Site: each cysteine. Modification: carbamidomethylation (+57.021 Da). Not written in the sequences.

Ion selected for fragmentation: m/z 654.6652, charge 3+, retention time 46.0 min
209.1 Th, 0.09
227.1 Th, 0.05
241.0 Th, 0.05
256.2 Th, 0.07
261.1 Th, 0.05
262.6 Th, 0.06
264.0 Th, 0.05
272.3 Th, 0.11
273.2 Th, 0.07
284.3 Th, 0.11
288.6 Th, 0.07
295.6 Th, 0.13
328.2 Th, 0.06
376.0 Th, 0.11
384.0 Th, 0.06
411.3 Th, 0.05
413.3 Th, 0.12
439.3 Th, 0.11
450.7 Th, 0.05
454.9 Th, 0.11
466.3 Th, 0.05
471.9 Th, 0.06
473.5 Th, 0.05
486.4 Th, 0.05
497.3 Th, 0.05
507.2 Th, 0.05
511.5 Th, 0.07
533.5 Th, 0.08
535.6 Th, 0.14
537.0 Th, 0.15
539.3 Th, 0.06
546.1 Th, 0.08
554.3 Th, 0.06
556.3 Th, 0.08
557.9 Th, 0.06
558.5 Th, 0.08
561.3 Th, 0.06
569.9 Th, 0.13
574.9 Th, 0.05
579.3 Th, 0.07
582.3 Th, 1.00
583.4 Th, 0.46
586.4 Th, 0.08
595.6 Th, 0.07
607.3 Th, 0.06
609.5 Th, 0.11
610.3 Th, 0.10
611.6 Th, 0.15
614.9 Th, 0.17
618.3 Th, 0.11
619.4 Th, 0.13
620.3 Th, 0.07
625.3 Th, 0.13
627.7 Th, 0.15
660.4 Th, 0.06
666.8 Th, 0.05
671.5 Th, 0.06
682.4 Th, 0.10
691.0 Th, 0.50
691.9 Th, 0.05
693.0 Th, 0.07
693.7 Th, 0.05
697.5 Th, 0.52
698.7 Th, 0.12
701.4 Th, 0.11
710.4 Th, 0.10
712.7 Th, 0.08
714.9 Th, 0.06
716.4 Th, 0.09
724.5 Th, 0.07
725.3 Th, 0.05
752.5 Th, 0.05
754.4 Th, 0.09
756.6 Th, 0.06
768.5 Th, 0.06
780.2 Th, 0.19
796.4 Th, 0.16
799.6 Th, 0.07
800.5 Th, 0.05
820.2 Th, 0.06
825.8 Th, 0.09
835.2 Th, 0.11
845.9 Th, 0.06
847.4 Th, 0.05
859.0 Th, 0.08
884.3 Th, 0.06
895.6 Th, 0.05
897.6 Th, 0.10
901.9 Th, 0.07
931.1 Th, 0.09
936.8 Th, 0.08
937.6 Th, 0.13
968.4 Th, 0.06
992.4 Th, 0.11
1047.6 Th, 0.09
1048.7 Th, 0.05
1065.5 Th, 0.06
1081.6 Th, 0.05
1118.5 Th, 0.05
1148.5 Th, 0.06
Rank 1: [+27.9949]-KRNPEPWETVDPNVPR
Est. probability: 50%
Observed mass: 1960.974 Da
Identified fragments: y2 at 272.3, b6++ at 376.0, b8++ at 533.5, y5 at 582.3, y5 13C at 583.4, b11++ at 691.0, y6 at 697.5, y13++ at 768.5, y7 or b13++ at 796.4, y14++ at 825.8, y8 at 897.6, b8-H2O at 1047.6, b8-H2O 13C at 1048.7, b8 at 1065.5

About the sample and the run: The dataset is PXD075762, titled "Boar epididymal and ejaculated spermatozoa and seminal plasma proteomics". The sample derives from Sus scrofa domesticus. Experimental condition: strain: Pietrain; material: epididymal spermatozoa; health: mature fertile; fraction: gel band 19; extract: SDS extraction, SDS-PAGE in-gel tryptic digest. The sample was digested using trypsin. Spectra were acquired by CID fragmentation; the instrument was LTQ Orbitrap Velos. Fragments were measured at unit resolution, so match them within 0.5 m/z.